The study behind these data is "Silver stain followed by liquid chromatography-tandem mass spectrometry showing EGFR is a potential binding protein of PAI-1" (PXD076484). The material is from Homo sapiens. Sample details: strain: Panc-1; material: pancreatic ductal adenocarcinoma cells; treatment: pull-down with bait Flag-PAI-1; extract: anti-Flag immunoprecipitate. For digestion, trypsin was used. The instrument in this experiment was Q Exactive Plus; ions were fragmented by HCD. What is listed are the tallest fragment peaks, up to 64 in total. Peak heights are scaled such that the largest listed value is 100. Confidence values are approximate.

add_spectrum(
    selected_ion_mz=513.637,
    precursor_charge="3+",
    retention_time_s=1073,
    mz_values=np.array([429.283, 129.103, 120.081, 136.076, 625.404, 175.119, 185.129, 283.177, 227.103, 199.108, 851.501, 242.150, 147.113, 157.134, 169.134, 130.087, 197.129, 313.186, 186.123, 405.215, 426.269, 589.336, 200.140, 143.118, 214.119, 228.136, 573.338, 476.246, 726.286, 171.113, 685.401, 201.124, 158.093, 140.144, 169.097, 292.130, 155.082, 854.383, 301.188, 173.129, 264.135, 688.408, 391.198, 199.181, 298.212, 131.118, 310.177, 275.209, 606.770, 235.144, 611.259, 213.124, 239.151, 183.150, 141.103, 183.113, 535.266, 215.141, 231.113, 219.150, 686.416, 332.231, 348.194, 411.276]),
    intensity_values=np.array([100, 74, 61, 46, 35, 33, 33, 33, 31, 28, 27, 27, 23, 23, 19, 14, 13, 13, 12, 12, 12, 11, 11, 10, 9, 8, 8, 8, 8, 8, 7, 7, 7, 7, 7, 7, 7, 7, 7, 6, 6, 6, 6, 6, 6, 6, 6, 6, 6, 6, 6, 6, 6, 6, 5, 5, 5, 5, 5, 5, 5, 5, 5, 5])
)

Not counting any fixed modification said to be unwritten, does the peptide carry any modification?
Modifications to report: none.

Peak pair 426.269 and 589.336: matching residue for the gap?
Gap 163.067: tyrosine (Y), residue mass 163.063.

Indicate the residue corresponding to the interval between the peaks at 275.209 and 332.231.
Spacing 57.022 -> glycine (G), residue mass 57.021.

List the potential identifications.
- LALQYVPEPVPGKK 0.99

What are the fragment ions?
y4 429.283
y1-H2O 129.103
imm Y 136.076
y6 625.404
b2 185.129
int. PGK 283.177
y8 851.501
y1 147.113
a2 157.134
y1-NH3 130.087
int. ALQ 313.186
int. LQY 405.215
b4 426.269
b5 589.336
b6 688.408
int. QYV 391.198
b3 298.212
y2 275.209
y3 332.231
y4-H2O 411.276

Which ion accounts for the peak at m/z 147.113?
m/z 147.113 corresponds to y1, i.e. the last residue (K), charge 1+.

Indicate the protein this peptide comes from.
Synaptotagmin-like protein 2 (SYTL2, Q9HCH5), residues 774 to 787.